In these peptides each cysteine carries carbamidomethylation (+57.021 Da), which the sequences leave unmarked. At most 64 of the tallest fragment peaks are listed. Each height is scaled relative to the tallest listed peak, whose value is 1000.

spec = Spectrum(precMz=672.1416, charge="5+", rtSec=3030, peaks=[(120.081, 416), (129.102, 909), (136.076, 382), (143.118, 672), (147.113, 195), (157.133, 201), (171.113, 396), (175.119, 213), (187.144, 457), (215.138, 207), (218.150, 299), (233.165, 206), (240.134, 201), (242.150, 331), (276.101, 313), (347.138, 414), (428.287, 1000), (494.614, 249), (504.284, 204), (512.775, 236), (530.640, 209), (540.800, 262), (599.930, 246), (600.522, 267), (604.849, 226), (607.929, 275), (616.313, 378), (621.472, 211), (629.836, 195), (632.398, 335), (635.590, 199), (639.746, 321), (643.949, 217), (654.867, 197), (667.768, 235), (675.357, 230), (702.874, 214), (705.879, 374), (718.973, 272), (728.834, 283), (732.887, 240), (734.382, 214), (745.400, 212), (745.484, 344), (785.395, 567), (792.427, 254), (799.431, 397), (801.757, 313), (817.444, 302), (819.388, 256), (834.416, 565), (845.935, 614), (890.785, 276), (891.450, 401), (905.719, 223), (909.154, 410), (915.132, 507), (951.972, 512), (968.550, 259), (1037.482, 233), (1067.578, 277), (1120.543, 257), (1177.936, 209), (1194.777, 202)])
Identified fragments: 147.11 [y1] | 218.15 [y2] | 428.29 [y4] | 968.55 [y10] | 732.89 [y14^2+] | 845.94 [y16^2+] | 951.97 [y18^2+] | 1120.54 [y21^2+] | 890.79 [y25^3+] | 276.10 [b3] | 347.14 [b4] | 616.31 [b7] | 129.10 [y1-H2O] | 242.15 [GLA internal] | 120.08 [immonium F]
Possible sequences: {"AGM[+15.9949]AVGLAGLFIEAHPDPEHAKCDGPSALPLAK": "90%"}
PTMs: oxidation on M3; Formula: C148H234N40O45S2; Precursor mass error: +0.7 ppm; Bonds covered: 12 of 32; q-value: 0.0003; Source protein: 2-dehydro-3-deoxyphosphooctonate aldolase (kdsA, Q8XDE7); Location: 227-259; Taxon: Escherichia coli

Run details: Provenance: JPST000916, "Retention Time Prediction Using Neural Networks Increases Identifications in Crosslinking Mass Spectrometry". Organism(s): Escherichia coli. Recorded for this sample: material: Fanconi anaemia monoubiquitin ligase complex; extract: SCX fractionation; fraction: SCX 25 to 28. The enzyme used for digestion was trypsin. Acquisition instrument: Q Exactive.